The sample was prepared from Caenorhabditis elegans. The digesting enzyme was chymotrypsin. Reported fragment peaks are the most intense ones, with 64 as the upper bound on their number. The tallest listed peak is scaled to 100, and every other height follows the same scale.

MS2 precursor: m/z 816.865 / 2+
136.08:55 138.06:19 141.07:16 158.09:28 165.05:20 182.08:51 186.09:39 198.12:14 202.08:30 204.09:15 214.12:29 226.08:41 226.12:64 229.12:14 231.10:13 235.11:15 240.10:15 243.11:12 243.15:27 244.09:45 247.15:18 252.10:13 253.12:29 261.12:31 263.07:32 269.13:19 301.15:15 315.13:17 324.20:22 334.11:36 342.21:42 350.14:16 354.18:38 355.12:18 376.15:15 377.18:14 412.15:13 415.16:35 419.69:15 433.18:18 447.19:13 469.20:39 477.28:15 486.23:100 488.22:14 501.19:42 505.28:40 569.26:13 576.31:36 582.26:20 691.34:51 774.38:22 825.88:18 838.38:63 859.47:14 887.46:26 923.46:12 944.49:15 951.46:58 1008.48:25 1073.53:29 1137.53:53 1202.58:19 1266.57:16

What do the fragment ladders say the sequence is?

The precursor is at m/z 816.865, its charge is 2+, and its neutral mass is 1631.715 Da.

b ions, from the N-terminus, starting at a proton (1.007):
b2 243.15: +242.14 = a gap (could be E + L/I, or K + N, in either order)
b3 342.21: +99.06 = V
b4 505.28: +163.07 = Y
b5 576.31: +71.03 = A
b6 691.34: +115.03 = D
b7 838.38: +147.04 = M(+15.99)
b8 951.46: +113.08 = L/I
b9 1008.48: +57.02 = G
b10 1137.53: +129.05 = E
b11 1266.57: +129.04 = E
Spacing between the final b ion and MH+ minus water: 348.14 = an open gap

Partial sequence: <gap 242.14>VYADM(+15.99)LGEE<gap 348.14>. Mass does not tell L from I, so L stands for either.

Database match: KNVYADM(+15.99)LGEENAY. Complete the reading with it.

242.14: KN, 242.138 by calculation
348.14: NAY, 348.143 by calculation
Its calculated mass is 1631.714 Da, and the precursor gives 1631.715.

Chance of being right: 0.99
Marked peaks: imm(Y) = 136.08 | y1 = 182.08 | b2-NH3 = 226.12 | y2-H2O = 235.11 | b2 = 243.15 | y2 = 253.12 | ENA internal = 315.13 | b3-H2O = 324.20 | ADM(+15.99) internal = 334.11 | b3 = 342.21 | y3-NH3 = 350.14 | DM(+15.99)L internal = 376.15 | NVY internal = 377.18 | b7(2+) = 419.69 | DM(+15.99)LG internal = 433.18 | ADM(+15.99)L internal = 447.19 | a4 = 477.28 | b4 = 505.28 | b10(2+) = 569.26 | b5 = 576.31 | b6 = 691.34 | b7-CH4SO = 774.38 | b7 = 838.38 | b8-CH4SO = 887.46 | a8 = 923.46 | b8 = 951.46 | b9 = 1008.48 | b10-CH4SO = 1073.53 | b10 = 1137.53 | b11-CH4SO = 1202.58 | b11 = 1266.57